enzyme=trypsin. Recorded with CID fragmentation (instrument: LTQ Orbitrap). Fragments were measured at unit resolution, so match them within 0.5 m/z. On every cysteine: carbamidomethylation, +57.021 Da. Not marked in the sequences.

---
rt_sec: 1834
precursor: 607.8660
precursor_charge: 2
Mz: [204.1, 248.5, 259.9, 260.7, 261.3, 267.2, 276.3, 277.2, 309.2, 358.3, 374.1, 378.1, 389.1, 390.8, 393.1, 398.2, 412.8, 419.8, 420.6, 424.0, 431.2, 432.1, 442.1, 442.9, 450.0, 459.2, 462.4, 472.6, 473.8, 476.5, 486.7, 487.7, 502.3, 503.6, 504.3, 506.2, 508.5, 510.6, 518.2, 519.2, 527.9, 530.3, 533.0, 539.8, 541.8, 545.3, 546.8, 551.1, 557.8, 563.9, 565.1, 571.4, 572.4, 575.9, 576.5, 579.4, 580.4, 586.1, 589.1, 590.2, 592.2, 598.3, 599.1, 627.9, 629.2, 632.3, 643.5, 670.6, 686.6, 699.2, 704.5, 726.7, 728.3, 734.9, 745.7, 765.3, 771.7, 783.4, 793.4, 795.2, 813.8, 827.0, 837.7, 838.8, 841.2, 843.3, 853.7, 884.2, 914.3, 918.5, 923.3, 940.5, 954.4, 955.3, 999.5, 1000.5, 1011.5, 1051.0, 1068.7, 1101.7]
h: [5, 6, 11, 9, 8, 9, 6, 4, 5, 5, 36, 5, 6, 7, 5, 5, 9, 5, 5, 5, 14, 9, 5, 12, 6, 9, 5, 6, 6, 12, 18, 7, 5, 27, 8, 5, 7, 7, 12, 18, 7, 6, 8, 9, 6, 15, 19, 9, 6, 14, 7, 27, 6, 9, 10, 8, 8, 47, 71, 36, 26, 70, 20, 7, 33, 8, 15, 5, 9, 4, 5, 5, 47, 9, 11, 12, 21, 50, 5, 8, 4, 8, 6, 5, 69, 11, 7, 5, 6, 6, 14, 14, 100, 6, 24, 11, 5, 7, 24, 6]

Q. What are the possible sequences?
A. IM[Oxidation]IIVGPTAVGK (99%)

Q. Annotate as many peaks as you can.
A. 204.1 (y2), 374.1 (y4 or b3), 459.2 (a4), 551.1 (y11^2), 586.1 (b5), 629.2 (y7), 728.3 (y8), 841.2 (y9 or b8), 954.4 (y10), 955.3 (y10 13C), 1011.5 (b10)

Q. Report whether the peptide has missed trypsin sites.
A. No missed sites.

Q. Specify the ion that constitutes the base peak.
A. The annotation at m/z 954.4 is y10, which stands for the last 10 residues (IIVGPTAVGK), charge 1+.

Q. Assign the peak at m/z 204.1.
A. The ion y2 gives the peak at m/z 204.1; it corresponds to the last 2 residues (GK), charge 1+.

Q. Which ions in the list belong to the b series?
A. b5 and b10.